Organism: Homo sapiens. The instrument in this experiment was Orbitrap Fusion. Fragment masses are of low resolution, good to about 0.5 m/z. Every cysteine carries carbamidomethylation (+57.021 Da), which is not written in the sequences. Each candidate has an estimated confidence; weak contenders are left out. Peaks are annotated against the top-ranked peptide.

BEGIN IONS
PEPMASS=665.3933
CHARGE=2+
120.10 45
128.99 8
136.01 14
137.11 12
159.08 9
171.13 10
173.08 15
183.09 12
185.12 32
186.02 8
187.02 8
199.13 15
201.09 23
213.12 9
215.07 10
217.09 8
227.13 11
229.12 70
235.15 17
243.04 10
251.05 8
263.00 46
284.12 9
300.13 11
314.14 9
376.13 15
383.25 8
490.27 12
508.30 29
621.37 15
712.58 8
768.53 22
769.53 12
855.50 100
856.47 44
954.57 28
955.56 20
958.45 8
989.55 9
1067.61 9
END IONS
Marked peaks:
  185.12 y1
  235.15 a2
  263.00 b2
  376.13 b3
  490.27 y4-H2O
  508.30 y4
  621.37 y5
  768.53 y6
  769.53 y6 isotope
  855.50 y7
  856.47 y7 isotope
  954.57 y8
  955.56 y8 isotope
  1067.61 y9
Candidate: FDLVSFIPLLR[Label:13C(6)15N(4)] [0.99]
Elemental formula: C59[13C]6H102N10[15N]4O15 | Source protein: Protein VAC14 homolog (VAC14, Q08AM6) | Residues: 171-181 | Taxon: Homo sapiens | Precursor neutral mass: 1328.772 Da | Residues the ladder does not order: F1-D2, P8-L10